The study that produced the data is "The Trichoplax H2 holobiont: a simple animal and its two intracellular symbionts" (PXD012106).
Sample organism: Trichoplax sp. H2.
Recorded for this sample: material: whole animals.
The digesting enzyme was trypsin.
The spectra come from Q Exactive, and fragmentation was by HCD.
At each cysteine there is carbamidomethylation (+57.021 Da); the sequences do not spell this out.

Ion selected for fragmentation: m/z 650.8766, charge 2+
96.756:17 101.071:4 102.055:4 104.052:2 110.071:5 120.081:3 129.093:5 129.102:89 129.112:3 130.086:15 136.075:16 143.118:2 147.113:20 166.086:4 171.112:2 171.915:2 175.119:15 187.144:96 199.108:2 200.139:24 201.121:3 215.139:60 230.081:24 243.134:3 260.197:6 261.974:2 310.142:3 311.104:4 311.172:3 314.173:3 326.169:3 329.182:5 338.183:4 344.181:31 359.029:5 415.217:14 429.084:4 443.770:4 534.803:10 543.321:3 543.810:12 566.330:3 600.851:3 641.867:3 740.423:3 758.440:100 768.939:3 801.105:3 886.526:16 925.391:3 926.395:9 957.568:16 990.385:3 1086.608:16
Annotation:
y(1)+ +K: 147.113
y(2)+ +L: 260.197
y(8)+: 758.440
y(9)+ +K: 886.526
y(9)++: 443.770
y(10)+ +A: 957.568
y(11)+ +E: 1086.608
y(11)++: 543.810
b(2)+ +TL: 215.139
b(3)+ +E: 344.181
b(4)+ +A: 415.217
b(5)+ +K: 543.321
y(1)-H2O+: 129.102
y(1)-NH3+: 130.086
y(8)-H2O+: 740.423
y(11)-H2O++: 534.803
b(3)-H2O+: 326.169
a(2)+: 187.144
prec-H2O++: 641.867
internal-GL-CO: 143.118
internal-GL: 171.112
internal-AK: 200.139
internal-LS: 201.121
internal-LE: 243.134
internal-EAK-H2O: 311.172
internal-EAK: 329.182
immonium E: 102.055
Rank 1: TLEAKPGLSGSLK
Reliability: 99%
Elemental formula: C57H101N15O19; Calculated monoisotopic mass: 1299.7398 Da; Precursor mass error: -0.9 ppm; Cleavages seen: 6 of 12; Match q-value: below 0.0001